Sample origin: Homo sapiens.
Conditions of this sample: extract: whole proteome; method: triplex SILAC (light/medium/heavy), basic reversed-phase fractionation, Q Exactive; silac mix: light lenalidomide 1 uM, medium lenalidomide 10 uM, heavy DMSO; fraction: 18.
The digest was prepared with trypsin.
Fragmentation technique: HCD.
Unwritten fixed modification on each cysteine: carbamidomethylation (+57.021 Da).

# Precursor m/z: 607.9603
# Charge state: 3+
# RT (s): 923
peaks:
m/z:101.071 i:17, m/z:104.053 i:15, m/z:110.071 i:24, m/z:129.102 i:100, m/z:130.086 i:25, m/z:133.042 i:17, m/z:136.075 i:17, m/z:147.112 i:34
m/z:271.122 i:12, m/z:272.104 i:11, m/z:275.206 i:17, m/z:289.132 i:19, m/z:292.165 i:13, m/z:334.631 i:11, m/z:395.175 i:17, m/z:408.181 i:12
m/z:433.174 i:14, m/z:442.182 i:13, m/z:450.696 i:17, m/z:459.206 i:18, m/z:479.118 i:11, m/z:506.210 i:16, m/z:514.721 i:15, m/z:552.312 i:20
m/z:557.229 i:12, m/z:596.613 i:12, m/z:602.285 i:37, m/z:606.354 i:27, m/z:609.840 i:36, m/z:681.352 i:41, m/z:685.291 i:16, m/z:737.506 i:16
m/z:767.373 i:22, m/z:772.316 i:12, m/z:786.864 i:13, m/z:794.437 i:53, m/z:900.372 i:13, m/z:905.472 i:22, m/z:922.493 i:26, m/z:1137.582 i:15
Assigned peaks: 147.112 y1, 275.206 y2, 552.312 y4, 681.352 y5, 794.437 y6, 922.493 y7, 1137.582 y9, 767.373 y12 2+, 289.132 b2, 557.229 b4, 685.291 b5, 772.316 b6, 900.372 b7, 450.696 b7 2+, 514.721 b8 2+, 129.102 y1-H2O, 130.086 y1-NH3, 905.472 y7-NH3, 271.122 b2-H2O, 272.104 b2-NH3, 408.181 b3-H2O, 334.631 b5-NH3 2+, 442.182 b7-NH3 2+, 506.210 b8-NH3 2+, 133.042 a1, 602.285 p-NH3 3+, 292.165 internal-YK, 101.071 immonium Q, 104.053 immonium M, 110.071 immonium H, 136.075 immonium Y
Sequence: CKHMQSQQLENYKK (confidence 0.99)
Formula: C76H124N24O24S2; Calculated monoisotopic mass: 1820.8662 Da; Backbone bonds with an ion: 10 of 13; Observed mass: 1820.859 Da; Residues the ladder does not order: C1-K2, H3-M4, N11-Y12